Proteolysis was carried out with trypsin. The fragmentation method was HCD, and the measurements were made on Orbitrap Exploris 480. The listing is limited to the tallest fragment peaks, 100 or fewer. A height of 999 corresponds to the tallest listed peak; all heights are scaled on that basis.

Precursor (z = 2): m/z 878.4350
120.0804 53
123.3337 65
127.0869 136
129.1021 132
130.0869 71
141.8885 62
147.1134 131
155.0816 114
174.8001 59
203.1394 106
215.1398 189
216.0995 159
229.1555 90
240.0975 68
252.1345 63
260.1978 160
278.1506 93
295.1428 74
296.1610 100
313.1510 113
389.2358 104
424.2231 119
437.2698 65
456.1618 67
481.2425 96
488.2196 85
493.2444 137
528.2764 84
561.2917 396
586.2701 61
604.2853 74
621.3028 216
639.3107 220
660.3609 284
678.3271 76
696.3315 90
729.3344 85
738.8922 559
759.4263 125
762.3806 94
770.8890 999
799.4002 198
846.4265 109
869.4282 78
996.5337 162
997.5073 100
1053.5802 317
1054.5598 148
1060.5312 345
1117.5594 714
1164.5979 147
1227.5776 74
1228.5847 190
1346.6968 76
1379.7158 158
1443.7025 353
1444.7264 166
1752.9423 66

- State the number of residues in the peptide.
  18 residues.

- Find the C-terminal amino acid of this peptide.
  Lysine, symbol K.

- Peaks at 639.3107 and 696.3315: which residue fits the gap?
  The peaks are 57.0208 apart, matching glycine (G) with residue mass 57.0215.

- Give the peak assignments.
  147.1134 (y1 +K), 260.1978 (y2 +L), 389.2358 (y3 +E), 561.2917 (y5 +GD), 660.3609 (y6 +V), 759.4263 (y7 +V), 1060.5312 (y10 +PGM[+15.9949]), 1117.5594 (y11 +G), 770.8890 (y15²⁺), 799.4002 (y16²⁺ +G), 216.0995 (b3 +TGG), 313.1510 (b4 +P), 639.3107 (b7 +PTQ), 696.3315 (b8 +G), 129.1021 (y1-H2O), 130.0869 (y1-NH3), 996.5337 (y10-CH4SO), 1228.5847 (y12-NH3), 1379.7158 (y14-CH4SO), 738.8922 (y15-CH4SO²⁺), 762.3806 (y15-NH3²⁺), 295.1428 (b4-H2O), 493.2444 (b6-H2O), 621.3028 (b7-H2O), 678.3271 (b8-H2O), 869.4282 (p-H2O²⁺), 127.0869 (internal GP-CO), 155.0816 (internal GP), 252.1345 (internal GPP), 278.1506 (internal PPT-H2O), 296.1610 (internal PPT), 424.2231 (internal PPTQ), 481.2425 (internal PPTQG)

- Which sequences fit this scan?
  TGGPPTQGPGM[+15.9949]VVGDELK, probability 0.90; or TGGPPTQGP[+15.9949]GMVVGDELK, probability 0.10
The doubt is over which residue is modified.

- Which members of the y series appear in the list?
  y1, y2, y3, y5, y6, y7, y10, y11, y15 and y16.

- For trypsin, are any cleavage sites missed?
  None present.

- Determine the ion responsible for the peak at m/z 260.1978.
  The peak at m/z 260.1978 is the ion y2, which here means the last 2 residues (LK), charge 1+.